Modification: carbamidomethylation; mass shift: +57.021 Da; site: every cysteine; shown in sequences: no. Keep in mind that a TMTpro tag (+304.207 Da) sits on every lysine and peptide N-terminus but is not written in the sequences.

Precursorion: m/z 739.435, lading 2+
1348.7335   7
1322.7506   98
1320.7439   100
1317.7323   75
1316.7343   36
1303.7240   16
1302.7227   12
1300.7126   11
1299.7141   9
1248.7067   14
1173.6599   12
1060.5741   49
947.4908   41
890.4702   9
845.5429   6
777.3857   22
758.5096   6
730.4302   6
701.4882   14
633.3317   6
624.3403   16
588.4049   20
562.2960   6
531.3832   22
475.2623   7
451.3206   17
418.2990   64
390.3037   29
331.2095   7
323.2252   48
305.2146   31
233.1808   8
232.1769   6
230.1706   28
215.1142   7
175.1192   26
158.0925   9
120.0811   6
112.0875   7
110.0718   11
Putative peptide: LLGLGSASGSVGR 0.99
Modifications: only the fixed ones | Molecular formula: C57[13C]7H113N17[15N]2O20 | Explained intensity: 43% | Cleavages seen: 10 of 12 | Protein: Multiple myeloma tumor-associated protein 2 (MMTAG2, Q9BU76) | Stretches of unproven order: G9-S10, V11-G12
Identified fragments: imm(R-17) at 112.0875, y1-17 at 158.0925, y1 at 175.1192, y2-17 at 215.1142, tag ion at 305.2146, y3 at 331.2095, a1 at 390.3037, b1 at 418.2990, y5 at 475.2623, b2 at 531.3832, y6 at 562.2960, b3 at 588.4049, y7 at 633.3317, b4 at 701.4882, p-18^2 at 730.4302, b5 at 758.5096, y9 at 777.3857, b6 at 845.5429, y10 at 890.4702, y11 at 947.4908, y12 at 1060.5741

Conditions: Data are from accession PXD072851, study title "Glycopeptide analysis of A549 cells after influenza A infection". Sample conditions: organism: Homo sapiens; influenza A virus; strain: A549; material: cells; fraction: F13. The protease used was trypsin. Tandem mass spectra were obtained by HCD.